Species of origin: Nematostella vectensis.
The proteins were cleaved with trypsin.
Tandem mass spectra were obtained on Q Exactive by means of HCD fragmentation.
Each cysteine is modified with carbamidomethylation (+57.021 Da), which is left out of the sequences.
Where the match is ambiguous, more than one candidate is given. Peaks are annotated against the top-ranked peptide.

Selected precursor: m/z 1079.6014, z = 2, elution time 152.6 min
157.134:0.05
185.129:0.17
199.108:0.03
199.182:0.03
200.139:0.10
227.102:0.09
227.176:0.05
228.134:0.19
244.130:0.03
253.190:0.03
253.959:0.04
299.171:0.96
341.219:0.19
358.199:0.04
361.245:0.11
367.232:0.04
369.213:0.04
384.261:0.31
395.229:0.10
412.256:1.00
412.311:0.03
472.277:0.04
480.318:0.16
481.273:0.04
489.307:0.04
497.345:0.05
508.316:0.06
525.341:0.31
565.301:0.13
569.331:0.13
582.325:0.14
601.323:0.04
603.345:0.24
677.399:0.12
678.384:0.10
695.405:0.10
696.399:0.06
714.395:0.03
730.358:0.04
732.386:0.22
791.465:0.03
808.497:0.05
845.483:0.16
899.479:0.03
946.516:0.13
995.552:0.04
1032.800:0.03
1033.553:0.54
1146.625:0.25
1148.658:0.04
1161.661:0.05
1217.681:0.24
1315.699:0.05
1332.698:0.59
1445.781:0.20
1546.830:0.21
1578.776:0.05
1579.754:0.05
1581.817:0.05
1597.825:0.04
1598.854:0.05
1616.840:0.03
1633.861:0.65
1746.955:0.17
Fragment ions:
| m/z | ion |
|---|---|
| 157.13 | a2 |
| 185.13 | b2 |
| 199.18 | internal LI-CO |
| 200.14 | internal LN-CO |
| 227.18 | internal LI |
| 228.13 | internal LN |
| 299.17 | b3 |
| 341.22 | internal LNL |
| 361.25 | y3 |
| 384.26 | a4 |
| 395.23 | b4-NH3 |
| 412.26 | b4 |
| 472.28 | y4-NH3 |
| 489.31 | y4 |
| 497.35 | a5 |
| 508.32 | b5-NH3 |
| 525.34 | b5 |
| 565.30 | y10-NH3²⁺ |
| 603.35 | y5 |
| 695.41 | b7-H2O |
| 696.40 | b7-NH3 |
| 714.40 | y13-H2O²⁺ |
| 732.39 | y6 |
| 808.50 | b8-H2O |
| 845.48 | y7 |
| 946.52 | y8 |
| 995.55 | b10-NH3 |
| 1033.55 | y9 |
| 1146.63 | y10 |
| 1217.68 | y11 |
| 1332.70 | y12 |
| 1445.78 | y13 |
| 1546.83 | y14 |
| 1616.84 | y15-NH3 |
| 1633.86 | y15 |
| 1746.96 | y16 |
Possible peptides:
#1 ALNLISTIDALSTLENQTLK: 99%
Mods: none; Share of listed intensity explained: 83%; Bonds covered: 16 of 19; Species: Nematostella vectensis; Stretches of unproven order: A1-L2, T18-K20